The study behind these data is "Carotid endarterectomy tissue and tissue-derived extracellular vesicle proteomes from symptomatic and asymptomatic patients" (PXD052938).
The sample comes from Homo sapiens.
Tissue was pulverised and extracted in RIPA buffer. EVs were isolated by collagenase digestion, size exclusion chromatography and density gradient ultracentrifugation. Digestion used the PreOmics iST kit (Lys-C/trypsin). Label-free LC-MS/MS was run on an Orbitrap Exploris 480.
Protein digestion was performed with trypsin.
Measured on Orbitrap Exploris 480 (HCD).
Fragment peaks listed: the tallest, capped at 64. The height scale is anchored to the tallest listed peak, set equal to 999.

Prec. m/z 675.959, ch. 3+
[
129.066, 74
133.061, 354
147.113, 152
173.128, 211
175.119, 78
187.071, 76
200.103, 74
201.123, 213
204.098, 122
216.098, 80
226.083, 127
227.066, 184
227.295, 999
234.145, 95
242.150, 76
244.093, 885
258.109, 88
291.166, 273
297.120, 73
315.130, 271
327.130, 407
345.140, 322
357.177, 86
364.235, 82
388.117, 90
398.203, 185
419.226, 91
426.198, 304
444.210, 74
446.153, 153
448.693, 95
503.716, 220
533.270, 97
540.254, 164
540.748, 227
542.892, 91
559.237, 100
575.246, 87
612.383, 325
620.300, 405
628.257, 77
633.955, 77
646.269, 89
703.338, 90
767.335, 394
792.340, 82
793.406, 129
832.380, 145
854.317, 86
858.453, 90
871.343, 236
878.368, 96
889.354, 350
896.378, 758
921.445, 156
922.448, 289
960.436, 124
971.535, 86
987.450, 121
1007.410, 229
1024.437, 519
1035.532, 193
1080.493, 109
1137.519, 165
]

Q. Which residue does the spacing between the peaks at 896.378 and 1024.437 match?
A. A residue mass of 128.059, that of glutamine (Q), matches the observed gap of 128.059.

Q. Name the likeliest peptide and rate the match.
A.
1. DQTVSDNELQEM[Oxidation]SNQGSK | 99%

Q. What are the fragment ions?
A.
147.113: y1
173.128: TV-CO internal
201.123: TV internal
216.098: a2
226.083: b2-H2O
227.066: b2-NH3
234.145: y2
242.150: LQ internal
244.093: b2
258.109: QE internal
291.166: y3
327.130: b3-H2O
345.140: b3
357.177: NEL internal
419.226: y4
426.198: b4-H2O
444.210: b4
446.153: SDNE internal
448.693: y8++
503.716: y9-H2O++
533.270: y5
620.300: y6
628.257: b6-H2O
646.269: b6
703.338: y7-CH4SO
767.335: y7
832.380: y8-CH4SO
871.343: b8-H2O
878.368: y8-H2O
889.354: b8
896.378: y8
960.436: y9-CH4SO
1007.410: y9-NH3
1024.437: y9
1137.519: y10

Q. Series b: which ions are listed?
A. b2, b3, b4, b6 and b8.

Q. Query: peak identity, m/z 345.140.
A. m/z 345.140 is labelled b3, which refers to the first 3 residues (DQT), charge 1+.

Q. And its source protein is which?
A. Clusterin (CLU, P10909), residues 23 to 40.

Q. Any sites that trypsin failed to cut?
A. No missed cleavages.